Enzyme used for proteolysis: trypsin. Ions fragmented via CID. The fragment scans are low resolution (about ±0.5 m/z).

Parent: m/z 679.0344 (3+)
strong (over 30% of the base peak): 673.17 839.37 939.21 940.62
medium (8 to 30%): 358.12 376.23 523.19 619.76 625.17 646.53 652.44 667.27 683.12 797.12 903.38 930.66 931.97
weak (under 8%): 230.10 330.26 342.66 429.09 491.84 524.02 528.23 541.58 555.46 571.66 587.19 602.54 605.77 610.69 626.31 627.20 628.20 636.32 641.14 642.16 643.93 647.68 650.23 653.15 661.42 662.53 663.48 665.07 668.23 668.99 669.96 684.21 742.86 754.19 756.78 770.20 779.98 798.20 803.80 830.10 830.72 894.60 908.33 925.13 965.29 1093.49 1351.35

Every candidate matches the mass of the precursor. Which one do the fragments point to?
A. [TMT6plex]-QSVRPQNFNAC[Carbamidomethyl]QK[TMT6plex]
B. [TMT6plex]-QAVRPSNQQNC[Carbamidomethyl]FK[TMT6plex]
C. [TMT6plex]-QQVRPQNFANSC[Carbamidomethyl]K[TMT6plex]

B; [TMT6plex]-QAVRPSNQQNC[Carbamidomethyl]FK[TMT6plex].

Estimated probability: 99%
Marked peaks: y1 376.23; y2 523.19; y3 683.12; y4 797.12; y9 1351.35; y10^2 754.19; y11^2 803.80; y12^2 839.37; b1 358.12; b2 429.09; b3 528.23; b7^2 491.84; b9^2 619.76; b11^2 756.78; y5-17 908.33; b4-17 or y9-18^2 667.27; precursor-18^3 673.17; y2 iso1 524.02; y4 iso1 798.20